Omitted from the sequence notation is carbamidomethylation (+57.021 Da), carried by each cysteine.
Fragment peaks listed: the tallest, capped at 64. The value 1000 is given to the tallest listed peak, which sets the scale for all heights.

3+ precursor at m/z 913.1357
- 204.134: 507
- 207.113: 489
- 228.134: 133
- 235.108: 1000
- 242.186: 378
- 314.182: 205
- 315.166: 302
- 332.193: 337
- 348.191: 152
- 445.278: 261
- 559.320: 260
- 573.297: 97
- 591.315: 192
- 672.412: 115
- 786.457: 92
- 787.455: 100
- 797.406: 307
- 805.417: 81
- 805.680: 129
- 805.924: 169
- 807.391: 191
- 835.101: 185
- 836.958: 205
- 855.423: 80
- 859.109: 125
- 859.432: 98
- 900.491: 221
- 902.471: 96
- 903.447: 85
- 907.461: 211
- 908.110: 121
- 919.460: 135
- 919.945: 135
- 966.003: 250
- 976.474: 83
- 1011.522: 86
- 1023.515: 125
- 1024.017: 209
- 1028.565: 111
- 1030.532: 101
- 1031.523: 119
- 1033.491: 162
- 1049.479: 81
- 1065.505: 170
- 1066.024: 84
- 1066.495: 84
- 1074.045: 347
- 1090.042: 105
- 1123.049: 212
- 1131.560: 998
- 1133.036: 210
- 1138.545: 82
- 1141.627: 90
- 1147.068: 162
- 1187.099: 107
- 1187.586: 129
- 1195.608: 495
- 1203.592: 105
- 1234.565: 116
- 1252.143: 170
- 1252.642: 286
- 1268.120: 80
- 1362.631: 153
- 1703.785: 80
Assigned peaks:
m/z 204.134: y2
m/z 332.193: y3
m/z 445.278: y4
m/z 559.320: y5
m/z 672.412: y6
m/z 786.457: y7
m/z 900.491: y8
m/z 1028.565: y9
m/z 1141.627: y10
m/z 836.958: y14++
m/z 966.003: y16++
m/z 1023.515: y17++
m/z 1074.045: y18++
m/z 1131.560: y19++
m/z 1195.608: y20++
m/z 797.406: y20+++
m/z 1252.143: y21++
m/z 835.101: y21+++
m/z 235.108: b2
m/z 348.191: b3
m/z 591.315: b5
m/z 807.391: b7
m/z 855.423: b14++
m/z 919.460: b15++
m/z 976.474: b16++
m/z 1033.491: b17++
m/z 1090.042: b18++
m/z 1147.068: b19++
m/z 1203.592: b20++
m/z 314.182: y3-H2O
m/z 315.166: y3-NH3
m/z 1011.522: y9-NH3
m/z 1123.049: y19-NH3++
m/z 1187.099: y20-NH3++
m/z 573.297: b5-H2O
m/z 1138.545: b19-NH3++
m/z 207.113: a2
m/z 907.461: parent-NH3+++
m/z 228.134: int NL
m/z 242.186: int LK
m/z 1024.017: y17++ isotope
m/z 1252.642: y21++ isotope
Likeliest peptide: YALKDTDEEVREFLQNNLNLQGK (confidence 0.99)
Chemical formula: C119H189N33O41; Monoisotopic mass: 2736.3719 Da; Mass error: +4.9 ppm; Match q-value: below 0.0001; Protein's organism: Mus musculus; Precursor neutral mass: 2736.385 Da; Stretches of unproven order: Y1-A2, V10-F13, G22-K23

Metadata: The sample was taken from Mus musculus. The sample was digested using trypsin. The spectra come from Q Exactive HF, and fragmentation was by HCD.